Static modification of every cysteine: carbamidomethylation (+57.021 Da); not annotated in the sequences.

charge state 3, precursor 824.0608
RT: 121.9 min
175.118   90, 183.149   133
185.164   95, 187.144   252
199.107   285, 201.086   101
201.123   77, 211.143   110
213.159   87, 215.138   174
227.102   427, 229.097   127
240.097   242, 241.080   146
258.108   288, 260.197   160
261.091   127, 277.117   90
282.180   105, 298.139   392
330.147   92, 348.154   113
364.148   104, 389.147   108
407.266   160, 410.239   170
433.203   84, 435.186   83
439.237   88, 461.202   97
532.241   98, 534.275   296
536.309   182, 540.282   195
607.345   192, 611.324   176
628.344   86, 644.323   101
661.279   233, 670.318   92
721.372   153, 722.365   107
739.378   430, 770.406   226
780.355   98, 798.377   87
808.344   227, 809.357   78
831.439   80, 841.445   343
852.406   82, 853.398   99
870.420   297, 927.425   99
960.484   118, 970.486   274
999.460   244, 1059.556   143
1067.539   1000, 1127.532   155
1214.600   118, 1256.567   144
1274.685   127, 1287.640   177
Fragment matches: 260.197 = y2 +LK | 407.266 = y3 +F | 536.309 = y4 +E | 607.345 = y5 +A | 770.406 = y6 +Y | 841.445 = y7 +A | 970.486 = y8 +E | 1067.539 = y9 +P | 534.275 = y9 2+ | 1214.600 = y10 +F | 199.107 = b2 +TP | 330.147 = b3 +M | 540.282 = b5 +PI | 611.324 = b6 +A | 739.378 = b7 +Q | 870.420 = b8 +M | 999.460 = b9 +E | 1127.532 = b10 +Q | 1256.567 = b11 +E | 721.372 = b7-H2O | 852.406 = b8-H2O | 853.398 = b8-NH3 | 183.149 = PI-CO internal | 201.086 = EA internal | 211.143 = PI internal | 227.102 = PE internal | 240.097 = EQ-H2O internal | 258.108 = EQ internal | 261.091 = ME internal | 277.117 = EF internal | 282.180 = PIA internal | 298.139 = PEA internal | 348.154 = AEF internal | 364.148 = EAY internal | 389.147 = QME internal | 410.239 = PIAQ internal | 435.186 = EAYA internal | 439.237 = PMPI internal | 461.202 = PEAY internal | 532.241 = PEAYA internal | 661.279 = PEAYAE internal | 670.318 = PIAQME internal
Call: TPMPIAQMEQEFPEAYAEFLK, 99%
Formula: C113H168N24O34S2; Calculated mass: 2469.1596 Da; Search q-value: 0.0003; Observed mass: 2469.161 Da; Stretches of unproven order: T1-P2, P4-I5, L20-K21

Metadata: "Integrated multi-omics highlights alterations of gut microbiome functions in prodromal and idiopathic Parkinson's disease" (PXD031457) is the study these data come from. Fecal proteins reduced (DTT), alkylated (iodoacetamide), SP3 bead clean-up, trypsin digestion, two peptide elution fractions; nanoLC on Acclaim PepMap C18 coupled via TriVersa NanoMate to Q Exactive HF, full MS 350-1550 m/z at 120,000 resolution, label-free. Sample details: organism: human gut metagenome; material: feces. Cleavage enzyme: trypsin. The experiment used Q Exactive HF as its mass spectrometer.